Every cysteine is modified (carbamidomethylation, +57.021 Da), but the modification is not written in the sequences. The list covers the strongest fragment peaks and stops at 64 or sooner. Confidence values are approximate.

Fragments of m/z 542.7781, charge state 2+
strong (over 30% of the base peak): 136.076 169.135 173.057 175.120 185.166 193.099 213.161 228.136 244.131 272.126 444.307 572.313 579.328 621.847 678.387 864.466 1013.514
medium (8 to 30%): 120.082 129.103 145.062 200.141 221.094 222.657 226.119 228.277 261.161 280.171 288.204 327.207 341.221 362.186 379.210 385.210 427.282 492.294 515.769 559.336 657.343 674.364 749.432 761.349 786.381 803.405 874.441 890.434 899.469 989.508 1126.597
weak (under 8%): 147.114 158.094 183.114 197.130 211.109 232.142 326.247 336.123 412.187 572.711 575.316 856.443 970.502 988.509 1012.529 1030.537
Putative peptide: GYDGLSLFGR, confident, 99%
PTMs: none
Chemical formula: C49H73N13O15
Calculated mass: 1083.5349 Da
Precursor mass error: +6.2 ppm
Intensity explained: 27%
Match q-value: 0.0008
Protein's organism: Bombyx mori
Ions assigned:
- immonium F, 120.082
- immonium Y, 136.076
- y1-NH3, 158.094
- y1, 175.120
- a2, 193.099
- b2, 221.094
- y2, 232.142
- b3, 336.123
- y3-NH3, 362.186
- y3, 379.210
- y4, 492.294
- y5, 579.328
- y7, 749.432
- y8, 864.466
Likely co-fragmented peptide: DGVLVINIEDDRIR/3 at m/z 542.97, with b2 173.057, b3 272.126, y2 288.204, b4 385.210, y3 444.307, y4 559.336, y5 674.364, y6 803.405, y8 1030.537

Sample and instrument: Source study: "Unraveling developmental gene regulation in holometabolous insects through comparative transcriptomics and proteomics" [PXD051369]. Origin (species): Bombyx mori. Sample details: material: whole animal; time: egg, freshly laid (white); stage: egg. Cleaved with trypsin. Note that the data were acquired on Orbitrap Exploris 480 with HCD fragmentation.